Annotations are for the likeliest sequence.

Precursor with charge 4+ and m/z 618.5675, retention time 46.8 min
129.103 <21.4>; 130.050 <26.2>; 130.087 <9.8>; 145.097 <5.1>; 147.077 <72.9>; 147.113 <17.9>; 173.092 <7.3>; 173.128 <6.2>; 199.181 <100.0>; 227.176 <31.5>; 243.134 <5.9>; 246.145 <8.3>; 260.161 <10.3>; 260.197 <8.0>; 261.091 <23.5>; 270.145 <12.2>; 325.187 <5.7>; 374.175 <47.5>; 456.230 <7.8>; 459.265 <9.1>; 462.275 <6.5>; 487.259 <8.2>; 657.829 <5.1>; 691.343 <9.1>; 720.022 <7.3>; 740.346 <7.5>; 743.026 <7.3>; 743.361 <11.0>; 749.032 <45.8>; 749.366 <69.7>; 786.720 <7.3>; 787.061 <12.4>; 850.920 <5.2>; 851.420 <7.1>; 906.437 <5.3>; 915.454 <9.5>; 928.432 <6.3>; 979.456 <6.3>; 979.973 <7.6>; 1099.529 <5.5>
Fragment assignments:
y1	147.113
y2	260.197
y4	462.275
y10	1099.529
y12^2+	657.829
y15^2+	850.920
y19^3+	720.022
y20^3+	749.032
y21^3+	786.720
b2	227.176
y1-H2O	129.103
y1-NH3	130.087
y16-NH3^2+	906.437
a2	199.181
y20^3+ M+1	749.366
y21^3+ M+1	787.061
y15^2+ M+1	851.420
Plausible peptides:
1. IISSIEQKEESKGNDDHVAMIK: 0.90
Formula: C104H175N29O38S; Calculated mass: 2470.2374 Da; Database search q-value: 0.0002; Protein's organism: Marchantia polymorpha; Neutral mass: 2470.241 Da; Stretches of unproven order: S4-Q7, K8-E10, S11-K12, G13-V18, A19-M20

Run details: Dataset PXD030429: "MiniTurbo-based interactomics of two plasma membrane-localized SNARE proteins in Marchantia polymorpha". The sample material stems from Marchantia polymorpha. The enzyme used for digestion was trypsin. Instrument: Q Exactive, HCD.